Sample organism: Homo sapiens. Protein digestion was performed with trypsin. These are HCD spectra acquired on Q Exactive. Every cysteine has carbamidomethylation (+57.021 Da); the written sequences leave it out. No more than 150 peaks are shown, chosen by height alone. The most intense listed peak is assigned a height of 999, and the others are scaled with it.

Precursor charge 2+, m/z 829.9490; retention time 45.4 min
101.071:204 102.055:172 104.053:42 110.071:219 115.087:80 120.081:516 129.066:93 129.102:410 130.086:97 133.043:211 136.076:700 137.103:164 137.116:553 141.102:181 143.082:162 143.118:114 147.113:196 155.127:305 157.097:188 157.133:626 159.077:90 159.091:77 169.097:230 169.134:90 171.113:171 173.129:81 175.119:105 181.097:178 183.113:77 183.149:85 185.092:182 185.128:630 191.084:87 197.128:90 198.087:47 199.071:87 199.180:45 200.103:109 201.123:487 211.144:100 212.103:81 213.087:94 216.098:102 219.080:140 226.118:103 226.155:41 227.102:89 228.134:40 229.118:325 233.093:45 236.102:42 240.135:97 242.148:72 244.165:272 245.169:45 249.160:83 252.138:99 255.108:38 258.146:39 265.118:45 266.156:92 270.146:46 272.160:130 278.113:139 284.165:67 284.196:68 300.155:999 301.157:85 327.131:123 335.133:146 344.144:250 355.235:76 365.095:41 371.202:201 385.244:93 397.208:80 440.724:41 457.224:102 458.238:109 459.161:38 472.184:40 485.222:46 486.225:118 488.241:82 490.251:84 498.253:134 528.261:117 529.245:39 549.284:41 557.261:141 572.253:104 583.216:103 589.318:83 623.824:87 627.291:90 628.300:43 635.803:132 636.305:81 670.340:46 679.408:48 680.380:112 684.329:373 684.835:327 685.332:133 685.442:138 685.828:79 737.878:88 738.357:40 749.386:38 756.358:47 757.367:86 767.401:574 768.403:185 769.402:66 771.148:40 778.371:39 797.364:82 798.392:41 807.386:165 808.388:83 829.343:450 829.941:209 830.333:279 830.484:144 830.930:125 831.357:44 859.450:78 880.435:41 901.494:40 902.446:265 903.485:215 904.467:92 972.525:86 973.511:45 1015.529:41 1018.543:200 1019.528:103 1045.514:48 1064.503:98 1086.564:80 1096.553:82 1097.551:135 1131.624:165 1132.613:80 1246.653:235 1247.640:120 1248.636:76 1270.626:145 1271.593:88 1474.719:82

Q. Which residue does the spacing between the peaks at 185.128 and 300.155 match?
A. The difference is 115.027, which corresponds to aspartate (D), residue mass 115.027.

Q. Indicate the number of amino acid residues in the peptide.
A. Its length is 15 residues.

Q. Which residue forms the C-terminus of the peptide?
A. It is lysine (K).

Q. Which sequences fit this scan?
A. ALDIDLDK(+8.01)PLADSEK(+8.01) - fairly confident, 90%

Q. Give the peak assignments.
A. E immonium at 102.055 | y1-H2O at 137.116 | y1 at 155.127 | a2 at 157.133 | b2 at 185.128 | y2-H2O at 266.156 | a3 at 272.160 | y2 at 284.165 | b3 at 300.155 | b3 isotope at 301.157 | int DID at 344.144 | y3 at 371.202 | int PLAD at 397.208 | y4 at 486.225 | b5 at 528.261 | y5 at 557.261 | y11²⁺ at 623.824 | y6 at 670.340 | y12²⁺ at 680.380 | y13²⁺ at 737.878 | b7-H2O at 738.357 | y7-H2O at 749.386 | y7 at 767.401 | y7 isotope at 768.403 | y7 2nd isotope at 769.402 | p²⁺ at 829.941 | b9-NH3 at 972.525 | y9 at 1018.543 | y10 at 1131.624 | y11 at 1246.653

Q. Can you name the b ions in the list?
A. b2, b3 and b5.